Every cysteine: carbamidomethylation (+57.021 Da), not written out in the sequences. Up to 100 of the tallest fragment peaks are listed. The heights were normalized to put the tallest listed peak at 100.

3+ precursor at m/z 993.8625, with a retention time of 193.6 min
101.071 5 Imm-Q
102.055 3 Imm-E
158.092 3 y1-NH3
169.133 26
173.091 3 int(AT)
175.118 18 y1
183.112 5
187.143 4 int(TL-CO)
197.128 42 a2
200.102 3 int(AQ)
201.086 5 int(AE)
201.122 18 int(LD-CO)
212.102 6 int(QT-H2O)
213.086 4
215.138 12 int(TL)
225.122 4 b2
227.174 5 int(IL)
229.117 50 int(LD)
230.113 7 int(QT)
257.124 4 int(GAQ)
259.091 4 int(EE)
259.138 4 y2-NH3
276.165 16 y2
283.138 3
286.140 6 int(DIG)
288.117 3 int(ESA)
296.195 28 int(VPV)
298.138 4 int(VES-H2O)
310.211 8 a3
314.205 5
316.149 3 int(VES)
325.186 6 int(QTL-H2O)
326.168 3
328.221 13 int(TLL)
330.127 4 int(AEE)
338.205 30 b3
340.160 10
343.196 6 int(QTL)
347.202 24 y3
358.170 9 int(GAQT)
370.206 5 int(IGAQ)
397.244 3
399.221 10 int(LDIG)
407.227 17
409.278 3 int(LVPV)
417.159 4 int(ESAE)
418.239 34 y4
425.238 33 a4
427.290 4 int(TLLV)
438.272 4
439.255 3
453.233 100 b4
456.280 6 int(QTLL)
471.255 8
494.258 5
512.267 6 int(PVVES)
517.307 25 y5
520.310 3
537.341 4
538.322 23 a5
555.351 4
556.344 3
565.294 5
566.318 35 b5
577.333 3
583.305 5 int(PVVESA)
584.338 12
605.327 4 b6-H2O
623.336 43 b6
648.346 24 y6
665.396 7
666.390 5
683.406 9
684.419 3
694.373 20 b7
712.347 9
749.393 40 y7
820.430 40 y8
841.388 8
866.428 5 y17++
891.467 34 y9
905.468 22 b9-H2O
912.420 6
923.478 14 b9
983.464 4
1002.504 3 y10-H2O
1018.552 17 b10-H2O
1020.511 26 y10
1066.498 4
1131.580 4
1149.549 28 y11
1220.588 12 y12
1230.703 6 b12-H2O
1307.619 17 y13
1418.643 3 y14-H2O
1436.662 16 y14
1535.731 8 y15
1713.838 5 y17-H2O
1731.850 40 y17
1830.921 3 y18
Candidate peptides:
- [-17.0265]-QILDIGAQTLLVPVVESAEEAATMVAATR 0.99
Modified residues: cyclisation to pyroglutamate on the N-terminus; Chemical formula: C130H219N33O44S; Theoretical neutral mass: 2978.5634 Da; Intensity explained: 85%; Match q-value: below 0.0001; Precursor neutral mass: 2978.566 Da

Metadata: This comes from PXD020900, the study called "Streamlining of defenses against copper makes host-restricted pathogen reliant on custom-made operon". The sample is from Bordetella bronchiseptica. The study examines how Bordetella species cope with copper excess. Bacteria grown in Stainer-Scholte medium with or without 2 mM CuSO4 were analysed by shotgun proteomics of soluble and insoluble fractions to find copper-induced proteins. Recorded for this sample: material: cells; medium: Stainer-Scholte medium. The digestion used trypsin. These spectra were measured on Q Exactive.